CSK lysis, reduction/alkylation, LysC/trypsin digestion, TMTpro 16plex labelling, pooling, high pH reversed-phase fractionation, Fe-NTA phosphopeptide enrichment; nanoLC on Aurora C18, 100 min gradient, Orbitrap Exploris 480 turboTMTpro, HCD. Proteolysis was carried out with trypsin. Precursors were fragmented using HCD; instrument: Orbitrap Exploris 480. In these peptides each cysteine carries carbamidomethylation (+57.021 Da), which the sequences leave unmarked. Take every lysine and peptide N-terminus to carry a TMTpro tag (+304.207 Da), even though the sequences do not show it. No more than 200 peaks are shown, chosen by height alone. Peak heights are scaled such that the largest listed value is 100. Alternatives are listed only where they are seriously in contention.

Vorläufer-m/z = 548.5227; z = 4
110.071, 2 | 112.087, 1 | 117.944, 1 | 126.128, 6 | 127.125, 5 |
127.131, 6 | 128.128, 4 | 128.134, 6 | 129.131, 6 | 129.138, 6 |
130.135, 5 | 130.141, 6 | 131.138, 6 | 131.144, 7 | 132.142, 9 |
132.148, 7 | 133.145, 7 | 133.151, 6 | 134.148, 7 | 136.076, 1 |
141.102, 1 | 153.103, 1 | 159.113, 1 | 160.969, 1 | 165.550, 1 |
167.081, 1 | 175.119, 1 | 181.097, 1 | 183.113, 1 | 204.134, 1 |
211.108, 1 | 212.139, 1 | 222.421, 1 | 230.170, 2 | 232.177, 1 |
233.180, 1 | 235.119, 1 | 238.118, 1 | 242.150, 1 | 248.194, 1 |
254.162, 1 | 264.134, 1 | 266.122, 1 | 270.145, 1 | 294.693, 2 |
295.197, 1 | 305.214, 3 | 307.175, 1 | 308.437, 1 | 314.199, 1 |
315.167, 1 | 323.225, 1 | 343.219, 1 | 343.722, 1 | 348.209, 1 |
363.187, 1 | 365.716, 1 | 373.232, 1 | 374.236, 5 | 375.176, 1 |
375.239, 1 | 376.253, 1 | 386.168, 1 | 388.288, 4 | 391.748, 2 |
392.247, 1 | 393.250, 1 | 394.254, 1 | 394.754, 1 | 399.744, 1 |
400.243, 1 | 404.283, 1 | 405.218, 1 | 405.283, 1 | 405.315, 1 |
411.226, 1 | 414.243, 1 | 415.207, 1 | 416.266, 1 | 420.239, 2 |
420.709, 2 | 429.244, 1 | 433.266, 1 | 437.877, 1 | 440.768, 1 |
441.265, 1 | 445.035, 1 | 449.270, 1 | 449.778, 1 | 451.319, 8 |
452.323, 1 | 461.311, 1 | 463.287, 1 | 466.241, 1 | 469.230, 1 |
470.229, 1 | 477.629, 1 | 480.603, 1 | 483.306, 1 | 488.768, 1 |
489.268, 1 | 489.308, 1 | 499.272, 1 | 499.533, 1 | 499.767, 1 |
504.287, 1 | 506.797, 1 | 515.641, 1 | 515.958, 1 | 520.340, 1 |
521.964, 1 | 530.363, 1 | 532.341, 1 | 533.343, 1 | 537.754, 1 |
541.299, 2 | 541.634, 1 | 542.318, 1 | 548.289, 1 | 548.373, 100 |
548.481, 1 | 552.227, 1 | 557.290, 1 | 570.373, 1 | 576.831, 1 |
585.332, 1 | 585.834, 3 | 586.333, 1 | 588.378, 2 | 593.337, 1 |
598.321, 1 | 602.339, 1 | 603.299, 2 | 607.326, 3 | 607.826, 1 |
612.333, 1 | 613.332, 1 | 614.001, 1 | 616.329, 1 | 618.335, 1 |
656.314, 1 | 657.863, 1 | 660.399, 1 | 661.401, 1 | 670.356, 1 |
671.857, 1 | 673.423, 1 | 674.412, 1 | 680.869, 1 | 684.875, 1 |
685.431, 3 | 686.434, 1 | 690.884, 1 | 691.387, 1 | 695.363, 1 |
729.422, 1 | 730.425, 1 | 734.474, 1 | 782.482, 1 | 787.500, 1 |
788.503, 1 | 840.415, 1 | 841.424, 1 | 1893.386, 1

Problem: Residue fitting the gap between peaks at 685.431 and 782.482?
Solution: A difference of 97.051 is observed; it matches proline (P), residue mass 97.053.

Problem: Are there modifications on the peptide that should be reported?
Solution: Modified: yes (phosphorylation on S1 and phosphorylation on T9).

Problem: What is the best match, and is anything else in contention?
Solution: S[Phospho]PRPDHPGT[Phospho]PPHK (prob. 99%)

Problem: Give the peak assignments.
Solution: Imm-H (110.071); Imm-R-NH3 (112.087); reporter ion (126.128); reporter ion (127.125); reporter ion (127.131); reporter ion (128.128); reporter ion (128.134); reporter ion (129.131); reporter ion (129.138); reporter ion (130.135); reporter ion (130.141); reporter ion (131.138); reporter ion (131.144); reporter ion (132.142); reporter ion (132.148); reporter ion (133.145); reporter ion (133.151); reporter ion (134.148); y2++ (294.693); y2++ iso1 (295.197); tag ion (305.214); b3-H3PO4++ (314.199); y3++ (343.219); y3++ iso1 (343.722); b3++ (363.187); y4++ (391.748); y4++ iso1 (392.247); b5-H3PO4++ (420.239); y5-H3PO4++ (433.266); y1+ (451.319); y1+ iso1 (452.323); internal PRPD (466.241); b5++ (469.230); b6-H3PO4++ (488.768); b6-H3PO4++ iso1 (489.268); b6++ (537.754); y2+ (588.378); internal PRPDH (603.299); b9-H3PO4++ (656.314); y10-H3PO4++ (684.875); y3+ (685.431); y3+ iso1 (686.434); y4+ (782.482)

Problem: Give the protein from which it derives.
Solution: Wee1-like protein kinase (WEE1, P30291), residues 165 to 177.